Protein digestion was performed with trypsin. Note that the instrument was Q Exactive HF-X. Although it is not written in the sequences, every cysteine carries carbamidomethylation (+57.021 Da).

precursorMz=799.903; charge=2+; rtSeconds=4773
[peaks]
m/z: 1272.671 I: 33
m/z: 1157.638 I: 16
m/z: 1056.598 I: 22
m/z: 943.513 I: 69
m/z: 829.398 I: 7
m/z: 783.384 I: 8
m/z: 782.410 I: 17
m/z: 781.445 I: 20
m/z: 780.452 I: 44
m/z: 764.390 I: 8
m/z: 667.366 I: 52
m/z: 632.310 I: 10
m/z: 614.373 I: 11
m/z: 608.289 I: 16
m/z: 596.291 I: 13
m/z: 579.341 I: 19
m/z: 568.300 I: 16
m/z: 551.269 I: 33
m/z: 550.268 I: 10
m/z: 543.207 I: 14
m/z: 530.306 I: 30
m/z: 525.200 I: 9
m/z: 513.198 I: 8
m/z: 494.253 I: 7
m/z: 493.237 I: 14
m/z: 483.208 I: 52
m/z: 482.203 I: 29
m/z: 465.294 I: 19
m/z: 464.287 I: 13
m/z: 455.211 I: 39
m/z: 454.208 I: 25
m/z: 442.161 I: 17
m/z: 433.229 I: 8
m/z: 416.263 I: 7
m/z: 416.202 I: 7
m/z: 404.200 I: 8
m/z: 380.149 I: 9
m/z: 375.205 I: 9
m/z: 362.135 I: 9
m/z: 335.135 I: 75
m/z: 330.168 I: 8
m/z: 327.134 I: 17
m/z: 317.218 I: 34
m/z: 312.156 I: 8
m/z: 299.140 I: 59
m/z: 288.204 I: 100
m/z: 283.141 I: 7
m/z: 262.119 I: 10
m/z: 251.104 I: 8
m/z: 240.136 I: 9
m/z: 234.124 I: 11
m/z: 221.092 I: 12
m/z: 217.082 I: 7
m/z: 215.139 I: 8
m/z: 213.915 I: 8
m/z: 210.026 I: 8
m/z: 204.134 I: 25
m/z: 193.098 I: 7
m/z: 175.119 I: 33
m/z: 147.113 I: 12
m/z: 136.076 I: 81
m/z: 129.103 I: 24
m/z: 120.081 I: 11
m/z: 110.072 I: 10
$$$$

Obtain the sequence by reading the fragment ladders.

A neutral mass of 1597.791 Da follows from the precursor at m/z 799.903 with charge 2+.

y ladder, read from the C-terminal end, beginning with water plus a proton (19.018):
y1 175.119: +156.101 = R
y3 416.263: +241.144 = a gap, perhaps L/I + Q
y4 530.306: +114.043 = N
y5 667.366: +137.060 = H
y6 780.452: +113.086 = L/I
y7 943.513: +163.061 = Y
y8 1056.598: +113.085 = L/I
y9 1157.638: +101.040 = T
y10 1272.671: +115.033 = D
Gap from the last y ion to MH+: 326.13 = perhaps Y + Y

We read the b series from the N-terminus, starting from a proton (1.007):
b2 327.134: +326.127 = perhaps Y + Y
b3 442.161: +115.027 = D
b4 543.207: +101.046 = T

Together the steps give (326.127 Da)DTLYLHN(241.144 Da)R, with each open stretch written as its mass. Mass does not tell L from I, so L stands for either.

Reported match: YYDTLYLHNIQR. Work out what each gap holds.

326.127 Da is YY, whose residues add up to 326.127.
241.144 Da is IQ, whose residues add up to 241.143.
The whole peptide comes to 1597.789 Da, against 1597.791 measured.

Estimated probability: 99%
Peaks accounted for:
* 110.072 = H immonium
* 136.076 = Y immonium
* 175.119 = y1
* 299.140 = a2
* 312.156 = int(DTL-H2O)
* 327.134 = b2
* 330.168 = int(DTL)
* 362.135 = int(YDT-H2O)
* 380.149 = int(YDT)
* 416.263 = y3
* 442.161 = b3
* 525.200 = b4-H2O
* 530.306 = y4
* 543.207 = b4
* 667.366 = y5
* 780.452 = y6
* 943.513 = y7
* 1056.598 = y8
* 1157.638 = y9
* 1272.671 = y10